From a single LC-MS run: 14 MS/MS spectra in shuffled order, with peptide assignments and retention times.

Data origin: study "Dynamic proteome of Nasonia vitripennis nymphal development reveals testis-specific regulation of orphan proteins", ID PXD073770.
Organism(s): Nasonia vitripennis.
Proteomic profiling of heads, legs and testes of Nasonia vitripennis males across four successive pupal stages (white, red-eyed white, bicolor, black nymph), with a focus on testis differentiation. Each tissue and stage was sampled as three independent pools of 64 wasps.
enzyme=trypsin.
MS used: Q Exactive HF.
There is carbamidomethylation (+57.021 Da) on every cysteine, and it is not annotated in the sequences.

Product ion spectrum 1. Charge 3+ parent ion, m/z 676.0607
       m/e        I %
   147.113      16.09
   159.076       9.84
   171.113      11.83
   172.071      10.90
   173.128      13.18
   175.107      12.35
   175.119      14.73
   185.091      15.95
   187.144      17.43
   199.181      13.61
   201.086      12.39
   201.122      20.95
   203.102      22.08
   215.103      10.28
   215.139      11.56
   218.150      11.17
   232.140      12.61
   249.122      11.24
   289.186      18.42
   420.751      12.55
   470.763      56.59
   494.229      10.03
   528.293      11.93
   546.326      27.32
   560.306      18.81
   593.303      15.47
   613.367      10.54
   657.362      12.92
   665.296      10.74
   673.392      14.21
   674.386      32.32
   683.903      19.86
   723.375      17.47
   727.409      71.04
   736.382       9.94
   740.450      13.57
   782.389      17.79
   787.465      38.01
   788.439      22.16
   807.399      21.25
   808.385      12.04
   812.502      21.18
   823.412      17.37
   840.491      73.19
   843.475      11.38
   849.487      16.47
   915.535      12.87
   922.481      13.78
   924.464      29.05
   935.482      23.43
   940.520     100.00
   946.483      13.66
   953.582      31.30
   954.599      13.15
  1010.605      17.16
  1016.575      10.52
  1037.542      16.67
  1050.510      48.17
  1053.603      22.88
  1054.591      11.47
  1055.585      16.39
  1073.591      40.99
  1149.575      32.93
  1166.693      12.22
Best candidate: LRTELNLLGTQLQSAVAAK
Est. probability: 99%
Other candidates: none in contention
Identified fragments:
* 940.520 = b18²⁺
* 840.491 = b7
* 727.409 = b6
* 1073.591 = y11
* 787.465 = y8
* 674.386 = y7
* 953.582 = b8
* 546.326 = y6
* 812.502 = a7
* 201.122 = y2-NH3
* 289.186 = y3
* 1010.605 = b9
* 1055.585 = y11-H2O
* 147.113 = y1
* 657.362 = y7-NH3
* 915.535 = y9
* 420.751 = b7²⁺
* 528.293 = y11-H2O²⁺
* 171.113 = internal LG
* 218.150 = y2
* 613.367 = b5
* 1016.575 = y10
* 159.076 = internal GT
Retention time: 72.5 min

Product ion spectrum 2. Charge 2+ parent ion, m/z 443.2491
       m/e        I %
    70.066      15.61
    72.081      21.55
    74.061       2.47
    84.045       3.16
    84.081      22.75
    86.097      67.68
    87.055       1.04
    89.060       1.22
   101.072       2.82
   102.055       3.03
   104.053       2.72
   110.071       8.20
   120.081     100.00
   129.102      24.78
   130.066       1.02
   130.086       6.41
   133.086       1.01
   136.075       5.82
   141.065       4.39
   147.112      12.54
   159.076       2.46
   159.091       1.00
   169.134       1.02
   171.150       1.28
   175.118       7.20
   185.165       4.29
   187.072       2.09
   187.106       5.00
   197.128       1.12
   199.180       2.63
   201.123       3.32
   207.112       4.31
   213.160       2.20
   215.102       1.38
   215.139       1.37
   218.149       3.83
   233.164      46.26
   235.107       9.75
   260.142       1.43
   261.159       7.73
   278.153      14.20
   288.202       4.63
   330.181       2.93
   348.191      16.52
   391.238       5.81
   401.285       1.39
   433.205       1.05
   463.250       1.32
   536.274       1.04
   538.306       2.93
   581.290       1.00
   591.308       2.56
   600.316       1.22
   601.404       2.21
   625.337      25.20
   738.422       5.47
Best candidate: FLSFLMK
Est. probability: 99%
Other candidates: none in contention
Identified fragments:
* 120.081 = imm(F)
* 86.097 = imm(L/I)
* 233.164 = a2
* 625.337 = y5
* 129.102 = y1-H2O
* 84.081 = imm(K-NH3)
* 348.191 = b3
* 278.153 = y2
* 147.112 = y1
* 235.107 = internal SF
* 261.159 = b2
* 130.086 = y1-NH3
* 391.238 = y3
* 738.422 = y6
* 207.112 = internal SF-CO
* 201.123 = internal LS
* 330.181 = b3-H2O
* 538.306 = y4
* 104.053 = imm(M)
* 260.142 = y2-H2O
Retention time: 76.8 min

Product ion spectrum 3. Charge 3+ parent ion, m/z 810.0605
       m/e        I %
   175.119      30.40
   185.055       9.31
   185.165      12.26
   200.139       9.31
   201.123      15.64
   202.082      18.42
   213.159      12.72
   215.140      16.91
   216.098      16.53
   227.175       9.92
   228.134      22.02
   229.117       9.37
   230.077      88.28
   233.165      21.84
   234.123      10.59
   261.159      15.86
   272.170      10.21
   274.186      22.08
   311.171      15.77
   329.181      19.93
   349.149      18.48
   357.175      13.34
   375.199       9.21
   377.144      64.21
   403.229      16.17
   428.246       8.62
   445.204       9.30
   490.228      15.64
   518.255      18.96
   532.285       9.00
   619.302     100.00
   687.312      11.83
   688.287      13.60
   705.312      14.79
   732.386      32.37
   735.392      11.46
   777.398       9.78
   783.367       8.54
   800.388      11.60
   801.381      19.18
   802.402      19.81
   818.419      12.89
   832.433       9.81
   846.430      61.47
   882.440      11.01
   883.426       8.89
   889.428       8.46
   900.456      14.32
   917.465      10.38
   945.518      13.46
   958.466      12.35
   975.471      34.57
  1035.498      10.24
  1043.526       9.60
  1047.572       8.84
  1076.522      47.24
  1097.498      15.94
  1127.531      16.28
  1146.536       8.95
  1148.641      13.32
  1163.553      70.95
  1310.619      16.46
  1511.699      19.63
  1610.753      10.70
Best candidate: DNFINTIVSNFSTENITDEVR
Est. probability: 99%
Other candidates: none in contention
Identified fragments:
* 619.302 = y5
* 230.077 = b2
* 1163.553 = y10
* 377.144 = b3
* 846.430 = y7
* 1076.522 = y9
* 975.471 = y8
* 732.386 = y6
* 175.119 = y1
* 274.186 = y2
* 228.134 = internal IN
* 233.165 = internal FI-CO
* 329.181 = internal INT
* 1511.699 = y13
* 801.381 = b7-NH3
* 518.255 = y4
* 349.149 = a3
* 202.082 = a2
* 215.140 = internal TI
* 216.098 = internal NT
* 1310.619 = y11
* 403.229 = y3
* 261.159 = internal FI
* 311.171 = internal INT-H2O
* 201.123 = internal EV-CO
* 490.228 = b4
* 705.312 = b6
* 688.287 = b6-NH3
* 357.175 = internal ENI
* 213.159 = internal IV
* 185.165 = internal IV-CO
* 687.312 = b6-H2O
* 800.388 = b7-H2O
* 1610.753 = y14
* 917.465 = b8
* 229.117 = internal EV
* 200.139 = internal IN-CO
* 375.199 = internal NFI
* 428.246 = internal NTIV
Retention time: 89.6 min

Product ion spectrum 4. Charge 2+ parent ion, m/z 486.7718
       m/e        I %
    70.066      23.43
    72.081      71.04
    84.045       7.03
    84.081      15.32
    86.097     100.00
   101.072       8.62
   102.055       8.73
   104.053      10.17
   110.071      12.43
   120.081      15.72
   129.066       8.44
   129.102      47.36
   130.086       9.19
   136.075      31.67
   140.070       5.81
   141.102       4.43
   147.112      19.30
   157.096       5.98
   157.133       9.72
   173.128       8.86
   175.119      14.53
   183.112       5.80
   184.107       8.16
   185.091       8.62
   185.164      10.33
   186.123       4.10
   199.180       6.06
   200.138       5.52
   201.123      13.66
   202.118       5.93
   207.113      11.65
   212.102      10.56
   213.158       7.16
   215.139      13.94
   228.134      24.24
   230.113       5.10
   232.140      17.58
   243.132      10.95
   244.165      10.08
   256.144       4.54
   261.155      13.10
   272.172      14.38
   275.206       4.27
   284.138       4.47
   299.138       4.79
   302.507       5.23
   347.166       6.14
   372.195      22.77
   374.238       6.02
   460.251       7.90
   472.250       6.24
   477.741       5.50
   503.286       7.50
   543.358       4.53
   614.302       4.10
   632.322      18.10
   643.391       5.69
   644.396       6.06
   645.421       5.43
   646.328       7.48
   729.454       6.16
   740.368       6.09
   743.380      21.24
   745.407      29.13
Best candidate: AGVLEELNK
Est. probability: 99%
Other candidates: none in contention
Identified fragments:
* 86.097 = imm(L/I)
* 72.081 = imm(V)
* 129.102 = y1-H2O
* 745.407 = y6
* 228.134 = b3
* 147.112 = y1
* 632.322 = y5
* 84.081 = imm(K-NH3)
* 261.155 = y2
* 130.086 = y1-NH3
* 102.055 = imm(E)
* 101.072 = a2
* 129.066 = b2
* 503.286 = y4
* 84.045 = imm(E-H2O)
* 374.238 = y3
* 200.138 = a3
Likely interfering peptide: QTPWLDGR (2+), giving y1 175.119, b2 230.113, y2 232.140, y3 347.166, y4 460.251, y5 646.328, y6 743.380
Retention time: 44.4 min

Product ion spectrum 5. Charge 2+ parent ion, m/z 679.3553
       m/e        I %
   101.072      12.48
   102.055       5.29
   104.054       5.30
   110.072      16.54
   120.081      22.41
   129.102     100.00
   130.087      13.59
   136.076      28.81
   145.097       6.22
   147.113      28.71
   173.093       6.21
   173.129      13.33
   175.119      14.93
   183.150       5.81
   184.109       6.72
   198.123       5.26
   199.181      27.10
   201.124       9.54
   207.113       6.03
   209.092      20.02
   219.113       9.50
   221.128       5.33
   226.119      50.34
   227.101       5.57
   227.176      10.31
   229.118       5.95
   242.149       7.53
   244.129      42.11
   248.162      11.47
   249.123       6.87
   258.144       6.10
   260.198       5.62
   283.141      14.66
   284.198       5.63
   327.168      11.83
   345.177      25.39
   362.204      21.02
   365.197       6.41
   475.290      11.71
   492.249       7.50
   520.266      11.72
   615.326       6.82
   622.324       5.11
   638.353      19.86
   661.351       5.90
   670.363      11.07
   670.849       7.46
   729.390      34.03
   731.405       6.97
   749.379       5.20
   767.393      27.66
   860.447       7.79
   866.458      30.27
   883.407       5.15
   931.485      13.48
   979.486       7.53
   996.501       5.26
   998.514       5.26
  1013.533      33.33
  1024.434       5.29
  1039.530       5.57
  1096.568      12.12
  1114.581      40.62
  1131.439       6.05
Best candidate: DKTFVEYLNTK
Est. probability: 99%
Other candidates: none in contention
Identified fragments:
* 129.102 = y1-H2O
* 226.119 = b2-H2O
* 244.129 = b2
* 1114.581 = y9
* 1013.533 = y8
* 866.458 = y7
* 136.076 = imm(Y)
* 147.113 = y1
* 767.393 = y6
* 345.177 = b3
* 120.081 = imm(F)
* 362.204 = y3
* 638.353 = y5
* 130.087 = y1-NH3
* 1096.568 = y9-H2O
* 327.168 = b3-H2O
* 475.290 = y4
* 248.162 = y2
* 201.124 = internal VE-CO
* 979.486 = b8-NH3
* 492.249 = b4
* 670.849 = precursor-NH3²⁺
* 249.123 = internal TF
* 229.118 = internal VE
* 227.101 = b2-NH3
* 221.128 = internal TF-CO
* 102.055 = imm(E)
* 996.501 = b8
* 749.379 = y6-H2O
Retention time: 53.3 min

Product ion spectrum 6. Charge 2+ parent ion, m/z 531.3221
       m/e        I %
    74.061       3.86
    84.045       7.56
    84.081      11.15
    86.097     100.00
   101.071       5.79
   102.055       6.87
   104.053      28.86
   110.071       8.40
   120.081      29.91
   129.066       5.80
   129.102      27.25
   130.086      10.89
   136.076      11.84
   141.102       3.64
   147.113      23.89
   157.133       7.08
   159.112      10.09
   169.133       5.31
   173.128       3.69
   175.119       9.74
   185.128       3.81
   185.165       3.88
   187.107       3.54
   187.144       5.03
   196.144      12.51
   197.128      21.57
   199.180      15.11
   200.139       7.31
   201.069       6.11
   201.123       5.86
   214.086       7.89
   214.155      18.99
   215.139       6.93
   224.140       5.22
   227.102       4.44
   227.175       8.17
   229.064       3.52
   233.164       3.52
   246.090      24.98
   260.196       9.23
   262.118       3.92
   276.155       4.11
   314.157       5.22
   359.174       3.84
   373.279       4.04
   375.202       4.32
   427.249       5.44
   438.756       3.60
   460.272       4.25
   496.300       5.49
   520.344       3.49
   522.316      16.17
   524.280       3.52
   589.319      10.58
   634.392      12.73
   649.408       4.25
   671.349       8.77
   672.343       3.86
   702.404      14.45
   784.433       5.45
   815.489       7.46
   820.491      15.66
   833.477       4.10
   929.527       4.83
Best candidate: QISVNFLLK
Est. probability: 99%
Other candidates: none in contention
Identified fragments:
* 86.097 = imm(L/I)
* 120.081 = imm(F)
* 129.102 = y1-H2O
* 147.113 = y1
* 214.155 = a2
* 522.316 = precursor-H2O²⁺
* 820.491 = y7
* 199.180 = internal LL-CO
* 634.392 = y5
* 84.081 = imm(K-NH3)
* 130.086 = y1-NH3
* 159.112 = internal SV-CO
* 260.196 = y2
* 671.349 = b6-H2O
* 227.175 = internal LL
* 84.045 = imm(Q-NH3)
* 201.123 = internal IS
* 101.071 = a1
* 784.433 = b7-H2O
* 224.140 = b2-H2O
* 375.202 = internal NFL
* 373.279 = y3
* 262.118 = internal NF
* 173.128 = internal IS-CO
* 187.107 = internal SV
* 524.280 = b5-H2O
* 520.344 = y4
Retention time: 74.0 min

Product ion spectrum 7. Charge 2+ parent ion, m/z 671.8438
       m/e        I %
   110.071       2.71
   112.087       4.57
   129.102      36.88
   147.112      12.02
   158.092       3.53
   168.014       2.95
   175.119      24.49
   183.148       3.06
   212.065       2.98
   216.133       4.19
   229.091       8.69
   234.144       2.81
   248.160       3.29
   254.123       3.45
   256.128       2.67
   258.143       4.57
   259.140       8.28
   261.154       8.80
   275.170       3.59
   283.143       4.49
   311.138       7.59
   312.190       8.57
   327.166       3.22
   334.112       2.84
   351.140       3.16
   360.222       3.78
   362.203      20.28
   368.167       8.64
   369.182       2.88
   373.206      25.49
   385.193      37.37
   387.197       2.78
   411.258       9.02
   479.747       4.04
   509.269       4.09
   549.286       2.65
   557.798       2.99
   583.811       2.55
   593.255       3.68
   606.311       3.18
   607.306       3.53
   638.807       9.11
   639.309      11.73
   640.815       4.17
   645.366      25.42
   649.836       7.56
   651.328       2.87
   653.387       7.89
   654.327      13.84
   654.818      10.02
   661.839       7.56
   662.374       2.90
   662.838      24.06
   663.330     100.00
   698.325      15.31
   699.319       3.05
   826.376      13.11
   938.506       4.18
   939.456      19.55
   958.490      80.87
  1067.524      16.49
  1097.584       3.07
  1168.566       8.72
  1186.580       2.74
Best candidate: NNRPSEGALQTR
Est. probability: 99%
Other candidates: none in contention
Identified fragments:
* 663.330 = precursor-NH3²⁺
* 958.490 = y9
* 385.193 = b3
* 645.366 = y6
* 175.119 = y1
* 662.838 = precursor-H2O²⁺
* 939.456 = b9
* 1067.524 = b10
* 698.325 = b6
* 826.376 = b8
* 1168.566 = b11
* 229.091 = b2
* 368.167 = b3-NH3
* 259.140 = y2-NH3
* 112.087 = imm(R-NH3)
* 479.747 = y9²⁺
* 158.092 = y1-NH3
* 606.311 = y11-NH3²⁺
* 557.798 = y10²⁺
* 212.065 = b2-NH3
* 387.197 = y3-NH3
* 549.286 = y10-NH3²⁺
Retention time: 14.8 min

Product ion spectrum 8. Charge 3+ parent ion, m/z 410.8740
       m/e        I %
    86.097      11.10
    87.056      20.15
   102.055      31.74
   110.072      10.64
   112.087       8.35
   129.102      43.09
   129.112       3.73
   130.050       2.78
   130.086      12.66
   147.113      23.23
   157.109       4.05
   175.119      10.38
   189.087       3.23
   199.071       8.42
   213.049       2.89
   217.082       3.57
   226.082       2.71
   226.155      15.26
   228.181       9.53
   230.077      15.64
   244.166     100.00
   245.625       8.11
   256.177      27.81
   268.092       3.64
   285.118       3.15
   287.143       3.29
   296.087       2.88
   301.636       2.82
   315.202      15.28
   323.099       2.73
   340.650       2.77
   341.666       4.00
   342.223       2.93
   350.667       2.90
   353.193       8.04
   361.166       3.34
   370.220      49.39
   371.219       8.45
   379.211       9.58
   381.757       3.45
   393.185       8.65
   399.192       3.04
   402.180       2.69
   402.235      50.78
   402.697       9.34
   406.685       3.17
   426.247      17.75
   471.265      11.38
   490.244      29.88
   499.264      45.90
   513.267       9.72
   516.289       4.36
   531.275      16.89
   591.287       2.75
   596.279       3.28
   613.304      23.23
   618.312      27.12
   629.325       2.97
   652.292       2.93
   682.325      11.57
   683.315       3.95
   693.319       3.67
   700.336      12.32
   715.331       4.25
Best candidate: RVNENSESAPK
Est. probability: 99%
Other candidates: none in contention
Identified fragments:
* 244.166 = y2
* 402.235 = y4
* 370.220 = b3
* 499.264 = b4
* 129.102 = y1-H2O
* 102.055 = imm(E)
* 256.177 = b2
* 618.312 = y6
* 147.113 = y1
* 613.304 = b5
* 87.056 = imm(N)
* 531.275 = y5
* 315.202 = y3
* 226.155 = y2-H2O
* 130.086 = y1-NH3
* 700.336 = b6
* 682.325 = b6-H2O
* 471.265 = a4
* 513.267 = y5-H2O
* 228.181 = a2
* 199.071 = internal SE-H2O
* 112.087 = imm(R-NH3)
* 353.193 = b3-NH3
* 715.331 = y7-NH3
* 341.666 = b6-H2O²⁺
* 683.315 = b6-NH3
* 129.112 = a1
* 217.082 = internal SE
* 596.279 = b5-NH3
* 189.087 = internal SE-CO
* 406.685 = b7-NH3²⁺
* 342.223 = a3
* 350.667 = b6²⁺
Retention time: 7.1 min

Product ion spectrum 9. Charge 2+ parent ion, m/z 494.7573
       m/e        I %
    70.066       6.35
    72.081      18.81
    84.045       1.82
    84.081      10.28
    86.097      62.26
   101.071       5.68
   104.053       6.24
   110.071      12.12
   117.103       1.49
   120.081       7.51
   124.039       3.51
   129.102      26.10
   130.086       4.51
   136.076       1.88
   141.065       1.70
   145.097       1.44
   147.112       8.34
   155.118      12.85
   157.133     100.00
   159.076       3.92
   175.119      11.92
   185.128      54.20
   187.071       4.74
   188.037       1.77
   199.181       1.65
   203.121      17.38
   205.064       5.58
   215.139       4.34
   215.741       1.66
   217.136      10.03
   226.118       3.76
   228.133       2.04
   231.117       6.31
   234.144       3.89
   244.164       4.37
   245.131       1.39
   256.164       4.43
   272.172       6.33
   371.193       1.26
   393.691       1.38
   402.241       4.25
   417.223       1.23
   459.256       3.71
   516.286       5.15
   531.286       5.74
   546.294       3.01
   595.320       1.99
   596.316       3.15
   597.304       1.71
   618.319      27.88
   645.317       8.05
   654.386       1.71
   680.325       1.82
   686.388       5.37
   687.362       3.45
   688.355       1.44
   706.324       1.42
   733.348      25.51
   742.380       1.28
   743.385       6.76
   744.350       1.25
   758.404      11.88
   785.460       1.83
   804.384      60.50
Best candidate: ALADSENLR
Est. probability: 99%
Other candidates: none in contention
Identified fragments:
* 157.133 = a2
* 86.097 = imm(L/I)
* 804.384 = y7
* 185.128 = b2
* 618.319 = y5
* 733.348 = y6
* 175.119 = y1
* 531.286 = y4
* 187.071 = internal AD
* 256.164 = b3
* 402.241 = y3
* 159.076 = internal AD-CO
* 228.133 = internal NL
* 84.045 = imm(E-H2O)
* 393.691 = y7-H2O²⁺
* 371.193 = b4
Retention time: 26.9 min

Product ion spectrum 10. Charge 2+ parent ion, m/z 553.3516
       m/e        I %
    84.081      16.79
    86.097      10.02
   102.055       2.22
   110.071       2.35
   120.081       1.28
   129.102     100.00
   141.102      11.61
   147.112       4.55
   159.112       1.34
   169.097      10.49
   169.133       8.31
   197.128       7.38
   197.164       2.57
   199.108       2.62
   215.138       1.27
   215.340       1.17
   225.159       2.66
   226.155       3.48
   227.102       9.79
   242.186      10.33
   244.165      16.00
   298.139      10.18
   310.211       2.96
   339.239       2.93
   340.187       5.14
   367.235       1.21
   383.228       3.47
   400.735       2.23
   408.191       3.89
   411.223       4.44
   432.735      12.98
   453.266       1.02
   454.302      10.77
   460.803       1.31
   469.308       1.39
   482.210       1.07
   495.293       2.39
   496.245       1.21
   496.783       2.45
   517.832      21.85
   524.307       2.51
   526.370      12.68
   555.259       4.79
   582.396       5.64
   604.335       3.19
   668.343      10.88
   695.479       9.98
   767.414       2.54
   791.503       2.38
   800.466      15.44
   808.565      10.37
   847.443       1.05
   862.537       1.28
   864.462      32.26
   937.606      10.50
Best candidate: APEIIKPLPK
Est. probability: 99%
Other candidates: none in contention
Identified fragments:
* 129.102 = y1-H2O
* 517.832 = y9²⁺
* 84.081 = imm(K-NH3)
* 244.165 = y2
* 141.102 = a2
* 454.302 = y4
* 937.606 = y8
* 169.097 = b2
* 808.565 = y7
* 298.139 = b3
* 86.097 = imm(L/I)
* 695.479 = y6
* 582.396 = y5
* 340.187 = internal PEI
* 147.112 = y1
* 411.223 = b4
* 226.155 = y2-H2O
* 383.228 = a4
* 524.307 = b5
* 102.055 = imm(E)
* 469.308 = y8²⁺
* 862.537 = b8
* 453.266 = internal PEII
Likely interfering peptide: IKPVLFM(+15.99)NK (2+), giving b2 242.186, b3 339.239, y3 408.191, y4 555.259, y5 668.343, y6 767.414, y7 864.462
Retention time: 34.6 min

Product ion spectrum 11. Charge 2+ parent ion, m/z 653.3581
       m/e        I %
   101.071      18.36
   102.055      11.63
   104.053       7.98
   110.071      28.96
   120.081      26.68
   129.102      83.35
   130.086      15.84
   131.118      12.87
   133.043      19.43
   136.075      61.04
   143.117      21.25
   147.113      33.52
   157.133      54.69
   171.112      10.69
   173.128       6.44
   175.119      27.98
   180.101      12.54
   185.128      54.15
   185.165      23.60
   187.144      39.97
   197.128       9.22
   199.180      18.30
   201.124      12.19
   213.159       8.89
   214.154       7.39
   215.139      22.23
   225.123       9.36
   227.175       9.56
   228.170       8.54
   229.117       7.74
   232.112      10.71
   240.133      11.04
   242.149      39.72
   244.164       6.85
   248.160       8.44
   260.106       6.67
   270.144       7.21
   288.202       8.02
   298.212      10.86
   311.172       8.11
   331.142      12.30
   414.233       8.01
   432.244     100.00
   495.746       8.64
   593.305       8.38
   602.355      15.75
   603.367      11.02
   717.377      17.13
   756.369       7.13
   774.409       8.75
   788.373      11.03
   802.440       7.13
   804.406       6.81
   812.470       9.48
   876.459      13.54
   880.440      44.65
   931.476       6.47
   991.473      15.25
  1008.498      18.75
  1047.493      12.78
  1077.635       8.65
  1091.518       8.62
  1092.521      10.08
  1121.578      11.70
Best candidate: AIIQYDGIPSTK
Est. probability: 99%
Other candidates: none in contention
Identified fragments:
* 432.244 = y4
* 129.102 = y1-H2O
* 136.075 = imm(Y)
* 157.133 = a2
* 185.128 = b2
* 880.440 = y8
* 242.149 = internal IQ
* 147.113 = y1
* 143.117 = internal GI-CO
* 1008.498 = y9
* 101.071 = imm(Q)
* 199.180 = internal II-CO
* 717.377 = y7
* 130.086 = y1-NH3
* 602.355 = y6
* 991.473 = y9-NH3
* 1121.578 = y10
* 298.212 = b3
* 171.112 = internal GI
* 227.175 = internal II
* 495.746 = y9-H2O²⁺
* 248.160 = y2
* 414.233 = y4-H2O
* 214.154 = internal IQ-CO
Retention time: 54.5 min

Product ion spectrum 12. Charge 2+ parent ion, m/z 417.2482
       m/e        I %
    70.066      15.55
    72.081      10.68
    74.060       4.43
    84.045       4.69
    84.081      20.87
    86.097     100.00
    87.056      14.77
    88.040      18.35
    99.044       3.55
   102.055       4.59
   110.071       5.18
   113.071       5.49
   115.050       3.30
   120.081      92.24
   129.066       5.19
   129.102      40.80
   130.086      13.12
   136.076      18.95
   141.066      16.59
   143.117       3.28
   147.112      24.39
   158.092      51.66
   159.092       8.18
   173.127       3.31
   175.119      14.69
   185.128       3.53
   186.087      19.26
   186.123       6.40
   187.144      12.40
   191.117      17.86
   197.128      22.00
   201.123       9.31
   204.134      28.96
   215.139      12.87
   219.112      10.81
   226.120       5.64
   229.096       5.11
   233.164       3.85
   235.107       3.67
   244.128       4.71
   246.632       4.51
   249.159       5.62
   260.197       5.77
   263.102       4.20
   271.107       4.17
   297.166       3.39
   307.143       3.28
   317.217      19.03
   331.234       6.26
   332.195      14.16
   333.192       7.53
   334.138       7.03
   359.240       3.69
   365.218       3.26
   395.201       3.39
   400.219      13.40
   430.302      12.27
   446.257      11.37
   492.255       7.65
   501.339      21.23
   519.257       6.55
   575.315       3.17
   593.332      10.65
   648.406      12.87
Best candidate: NAFALLGK
Est. probability: 99%
Other candidates: none in contention
Identified fragments:
* 86.097 = imm(L/I)
* 120.081 = imm(F)
* 158.092 = a2
* 129.102 = y1-H2O
* 204.134 = y2
* 147.112 = y1
* 501.339 = y5
* 84.081 = imm(K-NH3)
* 186.087 = b2
* 317.217 = y3
* 191.117 = internal AF-CO
* 87.056 = a1
* 332.195 = internal FAL
* 130.086 = y1-NH3
* 648.406 = y6
* 430.302 = y4
* 219.112 = internal AF
* 186.123 = y2-H2O
* 185.128 = internal AL
Retention time: 58.4 min

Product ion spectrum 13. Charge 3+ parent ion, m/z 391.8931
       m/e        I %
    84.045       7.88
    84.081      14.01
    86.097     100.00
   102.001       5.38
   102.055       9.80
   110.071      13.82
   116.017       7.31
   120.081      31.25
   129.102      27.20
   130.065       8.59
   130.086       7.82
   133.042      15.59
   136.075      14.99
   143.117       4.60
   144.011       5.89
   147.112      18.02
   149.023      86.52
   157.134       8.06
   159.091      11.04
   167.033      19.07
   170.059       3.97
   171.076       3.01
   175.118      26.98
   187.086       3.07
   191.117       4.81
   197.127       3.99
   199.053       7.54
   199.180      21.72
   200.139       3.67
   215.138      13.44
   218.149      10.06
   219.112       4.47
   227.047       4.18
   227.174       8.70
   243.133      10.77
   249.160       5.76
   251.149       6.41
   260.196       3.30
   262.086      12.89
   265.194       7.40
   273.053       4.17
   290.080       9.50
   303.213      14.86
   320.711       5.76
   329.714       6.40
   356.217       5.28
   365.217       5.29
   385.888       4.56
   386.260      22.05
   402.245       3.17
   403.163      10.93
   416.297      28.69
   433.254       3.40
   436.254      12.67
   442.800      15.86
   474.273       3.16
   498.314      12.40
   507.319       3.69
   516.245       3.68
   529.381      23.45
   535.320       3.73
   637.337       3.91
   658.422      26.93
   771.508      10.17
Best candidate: CELLEILKR
Est. probability: 99%
Other candidates: none in contention
Identified fragments:
* 86.097 = imm(L/I)
* 416.297 = y3
* 175.118 = y1
* 658.422 = y5
* 529.381 = y4
* 386.260 = y6²⁺
* 199.180 = internal LL-CO
* 442.800 = y7²⁺
* 133.042 = a1
* 303.213 = y2
* 84.081 = imm(K-NH3)
* 215.138 = internal EL-CO
* 262.086 = a2
* 498.314 = y8-H2O²⁺
* 403.163 = b3
* 243.133 = internal EL
* 771.508 = y6
* 102.055 = imm(E)
* 290.080 = b2
* 227.174 = internal LL
* 84.045 = imm(E-H2O)
* 265.194 = y4²⁺
* 329.714 = y5²⁺
* 320.711 = y5-H2O²⁺
* 356.217 = internal ELL
* 385.888 = precursor-H2O³⁺
* 507.319 = y8²⁺
* 516.245 = b4
* 200.139 = y3-NH3²⁺
Retention time: 61.9 min

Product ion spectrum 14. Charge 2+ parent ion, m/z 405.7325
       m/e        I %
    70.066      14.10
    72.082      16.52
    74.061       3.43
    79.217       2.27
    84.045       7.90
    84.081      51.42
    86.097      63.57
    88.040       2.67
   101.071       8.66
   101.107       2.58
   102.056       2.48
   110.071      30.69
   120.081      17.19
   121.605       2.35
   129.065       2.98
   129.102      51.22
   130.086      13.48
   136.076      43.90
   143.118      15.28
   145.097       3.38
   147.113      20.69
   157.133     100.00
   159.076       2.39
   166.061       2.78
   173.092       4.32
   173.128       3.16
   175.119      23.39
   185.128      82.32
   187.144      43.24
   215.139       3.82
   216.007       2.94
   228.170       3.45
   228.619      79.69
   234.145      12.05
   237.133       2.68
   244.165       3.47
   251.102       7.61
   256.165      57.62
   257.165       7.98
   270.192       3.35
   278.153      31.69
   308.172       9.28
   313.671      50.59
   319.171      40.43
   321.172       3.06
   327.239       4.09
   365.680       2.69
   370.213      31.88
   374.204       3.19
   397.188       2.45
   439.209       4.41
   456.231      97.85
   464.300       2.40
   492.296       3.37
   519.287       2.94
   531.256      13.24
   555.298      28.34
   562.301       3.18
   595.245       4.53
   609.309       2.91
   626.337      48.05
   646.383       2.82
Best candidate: ALAVHGSR
Est. probability: 99%
Other candidates: none in contention
Identified fragments:
* 157.133 = a2
* 456.231 = y4
* 185.128 = b2
* 228.619 = y4²⁺
* 86.097 = imm(L/I)
* 256.165 = b3
* 313.671 = y6²⁺
* 626.337 = y6
* 319.171 = y3
* 370.213 = y7²⁺
* 278.153 = y5²⁺
* 110.071 = imm(H)
* 555.298 = y5
* 175.119 = y1
* 72.082 = imm(V)
* 308.172 = internal AVH
* 228.170 = a3
* 492.296 = b5
* 609.309 = y6-NH3
* 237.133 = internal VH
* 464.300 = a5
Retention time: 10.2 min